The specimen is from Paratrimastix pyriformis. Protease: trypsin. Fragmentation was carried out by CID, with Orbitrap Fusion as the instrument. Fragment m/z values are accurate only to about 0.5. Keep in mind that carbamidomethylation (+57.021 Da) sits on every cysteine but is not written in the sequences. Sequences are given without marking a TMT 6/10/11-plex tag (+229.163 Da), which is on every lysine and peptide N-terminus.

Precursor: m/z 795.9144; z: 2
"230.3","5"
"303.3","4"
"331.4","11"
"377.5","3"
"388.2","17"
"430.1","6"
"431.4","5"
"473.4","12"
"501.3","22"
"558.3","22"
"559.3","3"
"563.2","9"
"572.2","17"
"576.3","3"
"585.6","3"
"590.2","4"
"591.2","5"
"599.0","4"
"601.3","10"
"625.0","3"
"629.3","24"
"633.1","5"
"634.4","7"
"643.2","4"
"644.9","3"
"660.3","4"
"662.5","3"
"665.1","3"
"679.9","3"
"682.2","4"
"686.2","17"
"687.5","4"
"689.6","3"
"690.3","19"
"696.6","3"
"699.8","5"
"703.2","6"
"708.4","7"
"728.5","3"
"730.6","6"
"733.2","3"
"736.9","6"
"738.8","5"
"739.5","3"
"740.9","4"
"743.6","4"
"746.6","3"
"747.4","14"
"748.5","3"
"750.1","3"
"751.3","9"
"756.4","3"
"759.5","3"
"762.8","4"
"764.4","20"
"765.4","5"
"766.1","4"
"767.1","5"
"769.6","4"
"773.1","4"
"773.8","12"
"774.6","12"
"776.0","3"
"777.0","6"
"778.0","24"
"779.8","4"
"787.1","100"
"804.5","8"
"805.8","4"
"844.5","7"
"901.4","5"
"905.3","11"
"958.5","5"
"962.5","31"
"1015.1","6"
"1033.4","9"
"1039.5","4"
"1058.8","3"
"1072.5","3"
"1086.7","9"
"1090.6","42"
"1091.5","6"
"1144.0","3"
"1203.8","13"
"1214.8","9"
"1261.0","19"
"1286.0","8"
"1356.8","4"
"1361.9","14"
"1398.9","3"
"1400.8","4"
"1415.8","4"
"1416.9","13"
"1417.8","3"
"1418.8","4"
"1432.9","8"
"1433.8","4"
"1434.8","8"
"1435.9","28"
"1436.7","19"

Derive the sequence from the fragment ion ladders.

The uncharged mass of the precursor at m/z 795.9144 (2+) is 1589.814 Da.

Series: y; read from: C-terminus; start: water plus a proton (19.018):
y(n) 576.3: +557.3 = an open gap
y(n) 690.3: +114.0 = tentatively N, or G + G
y(n) 747.4: +57.1 = G
y(n) 905.3: +157.9 = a gap, perhaps A + S, or G + T
y(n) 962.5: +57.2 = G
y(n) 1033.4: +70.9 = A
y(n) 1090.6: +57.2 = G
y(n) 1203.8: +113.2 = L/I
The last y ion falls 387.0 short of MH+, which corresponds to a gap, perhaps A + S, or G + T, after taking off the terminal +229.16

We read the b series from the N-terminus, starting from a proton (1.007):
b1 331.4: +330.4 = T with the terminal +229.16
b2 388.2: +56.8 = G
b3 501.3: +113.1 = L/I
b(n) 629.3: +128.0 = a gap, perhaps Q, or A + G
b(n) 686.2: +56.9 = G
b(n) 844.5: +158.3 = a gap, perhaps A + S, or G + T
b(n) 901.4: +56.9 = G
b(n) 958.5: +57.1 = G
b(n) 1086.7: +128.2 = a gap, perhaps Q, or A + G
b(n) 1214.8: +128.1 = a gap, perhaps Q, or A + G
b(n) 1416.9: +202.1 = a gap, perhaps A + M, or D + S, or T + T
Last b ion to whole peptide (MH+, less water): 155.9 = R

The complement of y 576.3 lies 57.0 from b 958.5: G
The complement of y 576.3 lies 71.2 from b 1086.7: A

Partial sequence: TGLGAG[gap 158.3]GGGA[gap 128.1][gap 202.1]R. L = Leu or Ile.

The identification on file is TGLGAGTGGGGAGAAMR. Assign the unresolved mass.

TG accounts for the 158.3 gap (calc. 158.069).
GA accounts for the 128.1 gap (calc. 128.059).
AM accounts for the 202.1 gap (calc. 202.078).
The peptide's calculated mass is 1589.815 Da.

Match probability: 0.99
Fragment annotation: 576.3 -> y6 | 690.3 -> y8 | 747.4 -> y9 | 905.3 -> y11 | 962.5 -> y12 | 1033.4 -> y13 | 1090.6 -> y14 | 1203.8 -> y15 | 331.4 -> b1 | 388.2 -> b2 | 501.3 -> b3 | 629.3 -> b5 | 686.2 -> b6 | 844.5 -> b8 | 901.4 -> b9 | 958.5 -> b10 | 1086.7 -> b12 | 1214.8 -> b14 | 1416.9 -> b16 | 1072.5 -> y14-H2O | 303.3 -> a1 | 473.4 -> a3 | 601.3 -> a5 | 759.5 -> a7 | 558.3 -> b4 or y6-H2O | 787.1 -> p-H2O^2+ | 748.5 -> y9 M+1 | 1091.5 -> y14 M+1 | 1417.8 -> b16 M+1